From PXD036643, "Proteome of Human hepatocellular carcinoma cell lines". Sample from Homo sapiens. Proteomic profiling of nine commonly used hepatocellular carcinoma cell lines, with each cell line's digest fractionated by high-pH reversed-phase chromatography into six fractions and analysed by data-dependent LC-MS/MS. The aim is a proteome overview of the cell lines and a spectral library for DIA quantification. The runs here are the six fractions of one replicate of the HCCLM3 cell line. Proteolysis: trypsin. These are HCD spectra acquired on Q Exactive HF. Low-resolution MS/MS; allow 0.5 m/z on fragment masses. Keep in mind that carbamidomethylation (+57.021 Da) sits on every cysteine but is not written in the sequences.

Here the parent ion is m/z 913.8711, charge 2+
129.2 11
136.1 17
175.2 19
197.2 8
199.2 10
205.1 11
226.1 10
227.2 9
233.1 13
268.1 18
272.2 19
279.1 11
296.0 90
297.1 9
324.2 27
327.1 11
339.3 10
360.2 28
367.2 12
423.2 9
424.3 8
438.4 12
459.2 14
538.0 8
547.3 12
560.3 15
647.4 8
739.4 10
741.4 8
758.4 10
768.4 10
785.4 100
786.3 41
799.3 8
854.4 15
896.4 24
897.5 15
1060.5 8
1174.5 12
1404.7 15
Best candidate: CYVDDNCDPQTVANR (almost certain, 99%)
PTMs: only the fixed ones; Calculated mass: 1825.7359 Da; Mass error: -4.5 ppm; Neutral mass: 1825.728 Da; Cleavage: one end was not made by the enzyme; Stretches of unproven order: C1-Y2, C7-D8, P9-Q10, A13-N14
Assignments: 136.1 [imm. Y] | 175.2 [y1] | 272.2 [y2-NH3] | 296.0 [a2] | 324.2 [b2] | 360.2 [y3] | 423.2 [b3] | 459.2 [y4] | 560.3 [y5] | 739.4 [a6] | 768.4 [y7-NH3] | 785.4 [y7] | 786.3 [y7 isotope] | 1060.5 [y9] | 1174.5 [y10] | 1404.7 [y12]